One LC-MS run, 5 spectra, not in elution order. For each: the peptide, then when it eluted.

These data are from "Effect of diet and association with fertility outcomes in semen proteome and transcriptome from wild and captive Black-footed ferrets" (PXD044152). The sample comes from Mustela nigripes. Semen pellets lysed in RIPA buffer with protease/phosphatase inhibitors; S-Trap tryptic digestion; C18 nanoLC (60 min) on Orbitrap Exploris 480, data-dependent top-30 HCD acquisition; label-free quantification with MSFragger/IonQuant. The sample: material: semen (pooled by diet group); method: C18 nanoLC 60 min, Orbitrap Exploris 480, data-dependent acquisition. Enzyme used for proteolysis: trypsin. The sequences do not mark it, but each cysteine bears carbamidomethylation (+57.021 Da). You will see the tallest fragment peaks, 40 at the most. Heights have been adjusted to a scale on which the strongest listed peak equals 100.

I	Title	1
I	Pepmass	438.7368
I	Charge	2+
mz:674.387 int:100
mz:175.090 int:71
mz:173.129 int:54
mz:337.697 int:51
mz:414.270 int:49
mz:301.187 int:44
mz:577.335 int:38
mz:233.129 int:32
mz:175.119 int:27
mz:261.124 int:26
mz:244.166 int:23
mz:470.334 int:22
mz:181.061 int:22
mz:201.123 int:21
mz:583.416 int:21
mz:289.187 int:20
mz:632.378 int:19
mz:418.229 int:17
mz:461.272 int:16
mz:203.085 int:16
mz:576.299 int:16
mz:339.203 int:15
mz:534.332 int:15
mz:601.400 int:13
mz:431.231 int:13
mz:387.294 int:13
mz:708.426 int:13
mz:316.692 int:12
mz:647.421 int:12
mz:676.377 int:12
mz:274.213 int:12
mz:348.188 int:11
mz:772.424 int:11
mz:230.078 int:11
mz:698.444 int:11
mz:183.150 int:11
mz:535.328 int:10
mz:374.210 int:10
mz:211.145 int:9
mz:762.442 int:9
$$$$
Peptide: AMPYLGPK [99%]
Fragment annotation: 175.090 a2, 203.085 b2, 233.129 int(PY-CO), 244.166 y2, 261.124 int(PY), 301.187 y3, 337.697 y6²⁺, 374.210 int(PYL), 414.270 y4, 431.231 int(PYLG), 577.335 y5, 674.387 y6
tR = 18.2 min

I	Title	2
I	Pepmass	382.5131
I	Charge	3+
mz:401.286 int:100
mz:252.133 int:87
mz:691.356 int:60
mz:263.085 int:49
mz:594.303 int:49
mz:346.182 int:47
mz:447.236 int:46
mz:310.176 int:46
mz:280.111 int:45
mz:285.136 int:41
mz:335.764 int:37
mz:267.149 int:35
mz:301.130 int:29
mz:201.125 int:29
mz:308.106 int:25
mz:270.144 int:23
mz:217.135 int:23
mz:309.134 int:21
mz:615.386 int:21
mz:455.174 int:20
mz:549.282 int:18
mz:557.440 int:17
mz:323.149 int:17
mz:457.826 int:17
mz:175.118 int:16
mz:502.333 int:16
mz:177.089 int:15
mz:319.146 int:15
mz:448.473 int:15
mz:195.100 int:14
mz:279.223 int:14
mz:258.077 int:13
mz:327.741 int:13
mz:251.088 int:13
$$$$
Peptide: CFFPFHYK [99%]
Fragment annotation: 280.111 a2, 308.106 b2, 310.176 y2, 346.182 y5²⁺, 447.236 y3, 455.174 b3, 594.303 y4, 691.356 y5
tR = 29.9 min

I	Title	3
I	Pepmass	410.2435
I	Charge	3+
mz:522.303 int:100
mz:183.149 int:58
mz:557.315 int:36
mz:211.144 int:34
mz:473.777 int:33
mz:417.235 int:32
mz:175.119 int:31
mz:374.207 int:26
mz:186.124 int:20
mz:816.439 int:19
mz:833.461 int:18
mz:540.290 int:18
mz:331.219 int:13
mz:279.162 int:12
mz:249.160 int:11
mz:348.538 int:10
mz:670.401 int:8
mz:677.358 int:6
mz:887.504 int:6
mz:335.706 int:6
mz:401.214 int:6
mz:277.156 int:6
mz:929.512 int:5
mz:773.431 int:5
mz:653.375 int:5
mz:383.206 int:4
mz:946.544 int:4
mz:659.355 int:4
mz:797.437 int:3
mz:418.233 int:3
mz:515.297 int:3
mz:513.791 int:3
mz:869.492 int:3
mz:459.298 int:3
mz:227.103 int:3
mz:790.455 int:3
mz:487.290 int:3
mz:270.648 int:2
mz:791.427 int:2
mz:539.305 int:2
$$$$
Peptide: GKPIYIPERR [99%]
Fragment annotation: 175.119 y1, 183.149 int(PI-CO), 186.124 b2, 211.144 int(PI), 227.103 int(PE), 249.160 int(IY-CO), 270.648 y4-NH3²⁺, 277.156 int(IY), 279.162 y4²⁺, 331.219 y2, 335.706 y5²⁺, 348.538 y8³⁺, 374.207 int(PIY), 383.206 int(PER), 417.235 y6²⁺, 473.777 y7²⁺, 487.290 int(PIYI), 513.791 y8-NH3²⁺, 522.303 y8²⁺, 539.305 y4-H2O, 540.290 y4-NH3, 557.315 y4, 653.375 y5-NH3, 670.401 y5, 816.439 y6-NH3, 833.461 y6, 929.512 y7-NH3, 946.544 y7
tR = 10.3 min

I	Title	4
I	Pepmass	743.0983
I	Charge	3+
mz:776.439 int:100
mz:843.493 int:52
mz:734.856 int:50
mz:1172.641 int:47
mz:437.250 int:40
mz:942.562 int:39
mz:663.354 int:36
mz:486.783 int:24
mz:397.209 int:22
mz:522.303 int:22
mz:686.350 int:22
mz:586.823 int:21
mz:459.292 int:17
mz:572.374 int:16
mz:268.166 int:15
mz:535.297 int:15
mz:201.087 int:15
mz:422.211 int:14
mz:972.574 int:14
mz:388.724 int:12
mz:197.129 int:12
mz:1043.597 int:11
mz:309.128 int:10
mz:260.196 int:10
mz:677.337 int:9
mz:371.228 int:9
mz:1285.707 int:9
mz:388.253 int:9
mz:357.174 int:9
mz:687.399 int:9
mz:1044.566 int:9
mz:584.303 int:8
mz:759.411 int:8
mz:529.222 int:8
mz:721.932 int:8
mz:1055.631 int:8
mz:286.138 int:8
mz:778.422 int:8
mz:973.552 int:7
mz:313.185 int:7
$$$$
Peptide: NGHIIQLPVAEIVVGDIAQIK [99%]
Fragment annotation: 197.129 int(PV), 201.087 int(AE), 260.196 y2, 268.166 int(PVA), 286.138 int(GDI), 309.128 b3, 313.185 int(IAQ), 357.174 int(GDIA), 371.228 y3-NH3, 388.253 y3, 388.724 b7²⁺, 397.209 int(PVAE), 422.211 b4, 437.250 b8²⁺, 459.292 y4, 486.783 b9²⁺, 522.303 b10²⁺, 535.297 b5, 572.374 y5, 586.823 b11²⁺, 663.354 b6, 687.399 y6, 759.411 b7-NH3, 776.439 b7, 843.493 y8, 942.562 y9, 972.574 b9, 1043.597 b10, 1055.631 y10, 1172.641 b11, 1285.707 b12
tR = 47.2 min

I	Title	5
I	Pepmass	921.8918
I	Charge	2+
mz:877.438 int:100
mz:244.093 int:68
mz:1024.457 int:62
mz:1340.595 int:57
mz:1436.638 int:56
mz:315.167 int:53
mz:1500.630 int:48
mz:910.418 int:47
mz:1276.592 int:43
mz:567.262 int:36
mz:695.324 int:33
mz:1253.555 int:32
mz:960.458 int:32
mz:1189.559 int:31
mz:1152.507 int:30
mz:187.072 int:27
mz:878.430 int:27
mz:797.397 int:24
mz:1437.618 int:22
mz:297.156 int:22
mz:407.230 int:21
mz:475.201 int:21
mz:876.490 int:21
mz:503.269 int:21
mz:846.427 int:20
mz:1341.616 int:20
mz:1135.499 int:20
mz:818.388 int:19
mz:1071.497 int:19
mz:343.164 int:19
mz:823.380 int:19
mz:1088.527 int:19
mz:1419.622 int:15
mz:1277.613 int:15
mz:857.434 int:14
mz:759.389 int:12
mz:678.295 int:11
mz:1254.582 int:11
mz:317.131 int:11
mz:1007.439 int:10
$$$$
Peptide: GEGVCSTQNSQQCM(+15.99)LK [99%]
Fragment annotation: 187.072 b2, 244.093 b3, 315.167 a4, 317.131 int(GVC), 343.164 b4, 407.230 y3, 503.269 y4-CH4SO, 567.262 y4, 678.295 y5-NH3, 695.324 y5, 823.380 y6, 910.418 y7, 960.458 y8-CH4SO, 1007.439 y8-NH3, 1024.457 y8, 1135.499 y9-NH3, 1152.507 y9, 1189.559 y10-CH4SO, 1253.555 y10, 1276.592 y11-CH4SO, 1340.595 y11, 1500.630 y12
tR = 9.5 min